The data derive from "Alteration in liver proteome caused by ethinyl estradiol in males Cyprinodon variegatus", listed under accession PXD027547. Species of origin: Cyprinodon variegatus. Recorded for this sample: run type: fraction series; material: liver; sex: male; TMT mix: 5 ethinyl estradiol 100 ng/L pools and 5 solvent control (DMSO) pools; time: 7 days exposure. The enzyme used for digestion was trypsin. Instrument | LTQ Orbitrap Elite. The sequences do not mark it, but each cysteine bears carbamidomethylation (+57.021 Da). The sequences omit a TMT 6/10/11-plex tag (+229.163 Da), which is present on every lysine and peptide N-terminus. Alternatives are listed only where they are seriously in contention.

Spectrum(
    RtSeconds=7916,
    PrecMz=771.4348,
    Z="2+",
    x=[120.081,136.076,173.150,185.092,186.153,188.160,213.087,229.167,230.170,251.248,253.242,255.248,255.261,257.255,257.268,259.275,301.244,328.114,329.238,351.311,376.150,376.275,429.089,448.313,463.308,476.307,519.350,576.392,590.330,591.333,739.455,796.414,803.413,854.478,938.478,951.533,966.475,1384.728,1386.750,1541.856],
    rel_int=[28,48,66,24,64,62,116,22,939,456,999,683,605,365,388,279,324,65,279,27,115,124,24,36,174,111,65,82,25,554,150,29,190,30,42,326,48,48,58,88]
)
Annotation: 376.275 = y1, 463.308 = y2, 576.392 = y3, 739.455 = y4, 854.478 = y5, 951.533 = y6, 329.238 = b1, 476.307 = b2, 591.333 = b3, 803.413 = b5, 966.475 = b6, 301.244 = a1, 448.313 = a2, 938.478 = a6, 1541.856 = p, 328.114 = internal DPD, 376.150 = internal PDY, 120.081 = imm. F, 136.076 = imm. Y, 230.170 = whole tag
Ranking:
  VFDPDYLSK: 0.99
Modifications: only the fixed ones; Molecular formula: C67[13C]8H114N12[15N]2O20; Precursor mass error: +0.5 ppm; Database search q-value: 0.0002; From protein: Acid ceramidase N-terminal domain-containing protein (A0A3Q2DD85); Protein positions: 52-60; Organism: Cyprinodon variegatus